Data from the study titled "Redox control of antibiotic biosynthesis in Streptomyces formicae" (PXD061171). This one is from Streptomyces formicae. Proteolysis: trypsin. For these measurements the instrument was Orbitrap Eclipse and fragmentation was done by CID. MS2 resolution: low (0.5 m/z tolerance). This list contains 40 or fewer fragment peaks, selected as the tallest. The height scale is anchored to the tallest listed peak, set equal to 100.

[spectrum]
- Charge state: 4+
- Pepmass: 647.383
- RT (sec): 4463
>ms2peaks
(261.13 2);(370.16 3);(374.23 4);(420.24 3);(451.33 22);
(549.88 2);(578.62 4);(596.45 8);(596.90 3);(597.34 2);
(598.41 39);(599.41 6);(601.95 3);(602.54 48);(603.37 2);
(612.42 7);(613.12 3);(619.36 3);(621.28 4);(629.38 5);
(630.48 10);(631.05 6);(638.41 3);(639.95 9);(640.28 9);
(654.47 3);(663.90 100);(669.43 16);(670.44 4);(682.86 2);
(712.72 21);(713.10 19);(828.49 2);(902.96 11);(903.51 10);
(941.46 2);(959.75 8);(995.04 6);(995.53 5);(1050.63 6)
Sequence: (tmtpro)-RK(tmtpro)PSDDEPLSALAFK(tmtpro)
Estimated confidence: confident
Modifications: a TMTpro tag on the N-terminus, a TMTpro tag on K2 and a TMTpro tag on K15
Chemical formula: C98[13C]21H195N23[15N]6O33
Cleavages seen: 5 of 14
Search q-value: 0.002
Protein match: Elongation factor G (fusA, A0A291QDD4)
Protein's organism: Streptomyces formicae
Precursor neutral mass: 2585.503 Da
Residues whose order the peaks leave open: R1-D6, E7-A11
Fragment matches:
m/z 663.90: b13+++
m/z 602.54: b11+++
m/z 598.41: y2
m/z 451.33: y1
m/z 712.72: b14+++
m/z 669.43: y3
m/z 902.96: b11++
m/z 640.28: y9++ or b12+++
m/z 959.75: b12++
m/z 995.04: b13++
m/z 599.41: y2 M+1
m/z 670.44: y3 M+1
m/z 654.47: b6++